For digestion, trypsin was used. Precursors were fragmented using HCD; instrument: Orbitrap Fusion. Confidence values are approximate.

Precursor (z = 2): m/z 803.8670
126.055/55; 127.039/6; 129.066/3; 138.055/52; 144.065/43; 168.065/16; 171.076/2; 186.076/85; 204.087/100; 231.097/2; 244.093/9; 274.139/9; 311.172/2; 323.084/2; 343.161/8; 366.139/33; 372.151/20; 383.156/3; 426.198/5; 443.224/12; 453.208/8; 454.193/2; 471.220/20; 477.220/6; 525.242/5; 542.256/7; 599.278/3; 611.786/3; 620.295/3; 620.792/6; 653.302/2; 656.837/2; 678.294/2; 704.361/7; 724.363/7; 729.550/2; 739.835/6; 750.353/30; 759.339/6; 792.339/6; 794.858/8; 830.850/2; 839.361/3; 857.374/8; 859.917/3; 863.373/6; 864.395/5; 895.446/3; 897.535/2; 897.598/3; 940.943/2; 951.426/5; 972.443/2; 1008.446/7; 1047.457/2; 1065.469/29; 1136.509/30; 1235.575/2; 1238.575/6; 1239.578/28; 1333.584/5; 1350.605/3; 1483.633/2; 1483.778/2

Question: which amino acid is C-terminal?
Alanine [A].

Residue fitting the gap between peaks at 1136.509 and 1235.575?
Delta = 99.066; match: valine (V) (residue mass 99.068).

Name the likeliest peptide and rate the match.
GAQDVAGGSNPGAHNPSA (prob. 99%)

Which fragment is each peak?
129.066 = b2; 274.139 = y3; 343.161 = internal QDV; 372.151 = b4; 443.224 = a5; 453.208 = b5-H2O; 454.193 = b5-NH3; 471.220 = b5; 477.220 = internal PGAHN; 525.242 = y5; 542.256 = b6; 599.278 = b7; 653.302 = y7; 739.835 = y16(2+); 750.353 = y8; 759.339 = b17(2+); 794.858 = parent-H2O(2+); 839.361 = b10-H2O; 857.374 = b10; 864.395 = y9; 951.426 = y10; 1008.446 = y11; 1047.457 = y12-H2O; 1065.469 = y12; 1136.509 = y13; 1235.575 = y14; 1333.584 = b15; 1350.605 = y15

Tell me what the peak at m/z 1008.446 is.
m/z 1008.446 = y11; the last 11 residues (GSNPGAHNPSA), charge 1+.

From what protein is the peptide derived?
Insulin receptor substrate 4 (IRS4, O14654), residues 1177 to 1194.

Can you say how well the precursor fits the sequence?
From the calculated m/z, 803.8639, an error of +3.9 ppm follows.

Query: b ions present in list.
b2, b4, b5, b6, b7, b10, b15 and b17.